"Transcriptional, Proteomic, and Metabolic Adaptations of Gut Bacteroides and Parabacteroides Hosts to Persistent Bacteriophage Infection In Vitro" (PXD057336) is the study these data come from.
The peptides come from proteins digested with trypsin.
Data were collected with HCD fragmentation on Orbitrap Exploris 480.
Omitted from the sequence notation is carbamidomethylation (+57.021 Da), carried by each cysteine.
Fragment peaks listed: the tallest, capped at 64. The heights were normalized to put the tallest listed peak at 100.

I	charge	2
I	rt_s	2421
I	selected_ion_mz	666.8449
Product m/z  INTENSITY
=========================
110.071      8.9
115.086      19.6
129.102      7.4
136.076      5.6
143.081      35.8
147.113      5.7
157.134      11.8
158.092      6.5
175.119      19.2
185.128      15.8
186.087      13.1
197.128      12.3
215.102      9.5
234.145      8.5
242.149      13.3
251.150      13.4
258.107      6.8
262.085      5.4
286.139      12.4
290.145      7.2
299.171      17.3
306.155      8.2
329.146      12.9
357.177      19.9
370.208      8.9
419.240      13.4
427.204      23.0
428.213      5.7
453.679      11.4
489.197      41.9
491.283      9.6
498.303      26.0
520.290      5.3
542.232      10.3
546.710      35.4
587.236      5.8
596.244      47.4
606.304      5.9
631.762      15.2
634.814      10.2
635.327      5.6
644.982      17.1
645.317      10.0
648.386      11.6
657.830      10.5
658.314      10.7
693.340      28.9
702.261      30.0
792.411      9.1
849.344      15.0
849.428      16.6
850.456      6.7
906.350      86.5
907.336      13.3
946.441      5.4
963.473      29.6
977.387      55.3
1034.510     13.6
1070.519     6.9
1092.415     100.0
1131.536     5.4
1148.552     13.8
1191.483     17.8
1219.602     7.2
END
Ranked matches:
- IANANGVSDGSISK, probability 0.90
Theoretical neutral mass: 1331.6681 Da
Mass error: +5.4 ppm
Intensity explained: 20%
Bond coverage: 10 of 13
Neutral mass: 1331.675 Da
Peak annotations:
| m/z | ion |
|---|---|
| 129.102 | y(1)-H2O |
| 147.113 | y(1) |
| 157.134 | a(2) |
| 185.128 | b(2) |
| 234.145 | y(2) |
| 299.171 | b(3) |
| 370.208 | b(4) |
| 491.283 | y(5) |
| 606.304 | y(6) |
| 657.830 | precursor-H2O 2+ |
| 693.340 | y(7) |
| 792.411 | y(8) |
| 849.428 | y(9) |
| 946.441 | y(10)-NH3 |
| 963.473 | y(10) |
| 1034.510 | y(11) |
| 1131.536 | y(12)-NH3 |
| 1148.552 | y(12) |
Probable co-eluting peptide: AAVDAGFCDHDR (2+, m/z 667.28): b(2) 143.081, y(1) 175.119, b(3) 242.149, y(2) 290.145, b(4) 357.177, y(3) 427.204, b(5) 428.213, y(4) 542.232, y(5) 702.261, y(7) 906.350, y(8) 977.387, y(9) 1092.415, y(10) 1191.483